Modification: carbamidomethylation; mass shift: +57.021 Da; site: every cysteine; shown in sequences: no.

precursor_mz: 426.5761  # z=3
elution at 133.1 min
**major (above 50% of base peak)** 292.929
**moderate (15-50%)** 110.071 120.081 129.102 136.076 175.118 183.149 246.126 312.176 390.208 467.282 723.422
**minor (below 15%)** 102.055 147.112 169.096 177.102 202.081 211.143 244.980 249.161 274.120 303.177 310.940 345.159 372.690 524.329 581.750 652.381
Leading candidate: CLAPIAQVLHR (99%)
Share of listed intensity explained: 37%; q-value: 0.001; Protein: Glyceraldehyde-3-phosphate dehydrogenase (gapA, Q88P44)
Marked peaks:
m/z 110.071: immonium H
m/z 175.118: y1
m/z 246.126: a2
m/z 274.120: b2
m/z 312.176: y2
m/z 345.159: b3
m/z 467.282: y8^2
m/z 524.329: y4
m/z 652.381: y5
m/z 723.422: y6

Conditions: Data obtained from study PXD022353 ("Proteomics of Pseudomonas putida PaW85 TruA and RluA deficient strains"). The sample was sourced from Pseudomonas putida KT2440. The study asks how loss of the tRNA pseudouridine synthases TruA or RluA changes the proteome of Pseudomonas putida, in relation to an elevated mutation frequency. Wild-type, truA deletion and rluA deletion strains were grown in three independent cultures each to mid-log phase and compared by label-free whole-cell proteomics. The sample: strain: PaW85 (KT2440 isogenic); material: whole cells; genotype: truA deletion; medium: M9 glucose + casamino acids; time: mid-log phase. Digested with trypsin. Spectra from LTQ Orbitrap XL.